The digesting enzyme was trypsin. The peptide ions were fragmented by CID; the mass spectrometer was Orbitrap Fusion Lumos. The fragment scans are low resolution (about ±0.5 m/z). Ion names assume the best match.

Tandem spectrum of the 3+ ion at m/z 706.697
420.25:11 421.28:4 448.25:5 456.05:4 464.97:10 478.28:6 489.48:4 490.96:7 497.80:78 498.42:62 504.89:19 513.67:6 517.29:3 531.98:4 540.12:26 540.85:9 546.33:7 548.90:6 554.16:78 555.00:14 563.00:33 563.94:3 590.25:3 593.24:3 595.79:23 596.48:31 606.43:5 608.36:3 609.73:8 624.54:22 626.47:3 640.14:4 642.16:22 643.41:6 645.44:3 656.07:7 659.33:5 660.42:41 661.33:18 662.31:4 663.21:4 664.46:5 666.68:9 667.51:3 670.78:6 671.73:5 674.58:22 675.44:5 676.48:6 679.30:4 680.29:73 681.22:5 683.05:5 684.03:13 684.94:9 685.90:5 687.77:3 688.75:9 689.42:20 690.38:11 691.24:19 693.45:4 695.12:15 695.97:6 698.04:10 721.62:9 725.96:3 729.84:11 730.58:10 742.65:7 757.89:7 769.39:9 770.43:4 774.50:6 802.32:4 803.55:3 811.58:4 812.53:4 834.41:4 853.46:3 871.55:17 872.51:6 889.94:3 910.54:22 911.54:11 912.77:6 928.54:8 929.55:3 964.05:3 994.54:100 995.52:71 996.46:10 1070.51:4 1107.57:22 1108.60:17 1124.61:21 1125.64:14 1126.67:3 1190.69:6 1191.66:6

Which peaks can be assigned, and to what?
478.28 → y4
606.43 → y5 +Q
769.39 → y6 +Y
994.54 → y8 +PQ
497.80 → y8(2+)
1190.69 → y10 +PV
595.79 → y10(2+)
624.54 → y11(2+) +G
729.84 → y13(2+) +PN
546.33 → b3 +[TMT6plex]-QTS
660.42 → b4 +N
928.54 → b7 +PNG
1124.61 → b9 +PV
563.00 → b9(2+)
910.54 → b7-H2O
554.16 → b9-H2O(2+)
666.68 → b11-H2O(2+)
871.55 → b6 or b14(2+)
661.33 → b4 M+1
770.43 → y6 M+1
911.54 → b7-H2O M+1
929.55 → b7 M+1
995.52 → y8 M+1
1125.64 → b9 M+1
1191.66 → y10 M+1

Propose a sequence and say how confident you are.
[TMT6plex]-QTSNPNGPVPQYQTTTR
Confidence in the match: secure